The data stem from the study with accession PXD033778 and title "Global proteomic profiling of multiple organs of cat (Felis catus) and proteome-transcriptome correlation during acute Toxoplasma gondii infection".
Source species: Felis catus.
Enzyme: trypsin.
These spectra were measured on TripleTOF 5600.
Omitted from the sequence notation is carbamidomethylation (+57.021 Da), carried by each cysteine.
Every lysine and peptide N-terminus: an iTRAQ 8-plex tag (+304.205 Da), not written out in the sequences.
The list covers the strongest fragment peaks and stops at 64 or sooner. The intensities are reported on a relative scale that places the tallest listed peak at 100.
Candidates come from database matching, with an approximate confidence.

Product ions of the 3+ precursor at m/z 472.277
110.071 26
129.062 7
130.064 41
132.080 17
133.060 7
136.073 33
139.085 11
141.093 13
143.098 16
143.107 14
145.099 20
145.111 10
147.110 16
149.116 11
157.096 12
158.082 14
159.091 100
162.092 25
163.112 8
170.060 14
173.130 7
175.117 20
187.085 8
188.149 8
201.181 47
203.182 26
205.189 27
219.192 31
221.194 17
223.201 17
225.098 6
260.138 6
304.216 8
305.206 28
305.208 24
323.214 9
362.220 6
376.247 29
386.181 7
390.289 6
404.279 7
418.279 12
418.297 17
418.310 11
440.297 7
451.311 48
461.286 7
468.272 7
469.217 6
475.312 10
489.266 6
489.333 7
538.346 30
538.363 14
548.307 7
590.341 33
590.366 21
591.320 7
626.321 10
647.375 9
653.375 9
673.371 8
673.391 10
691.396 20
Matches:
1) IGDTWSK (very high, 99%)
PTMs: only the fixed ones; Chemical formula: C50[13C]14H103N15[15N]2O18; Theoretical neutral mass: 1413.8077 Da; Intensity explained: 27%
Assigned peaks: 159.091 = W immonium; 305.208 = intact tag; 418.297 = b1; 451.311 = y1; 475.312 = b2; 538.346 = y2; 590.341 = b3; 673.391 = b4-H2O; 691.396 = b4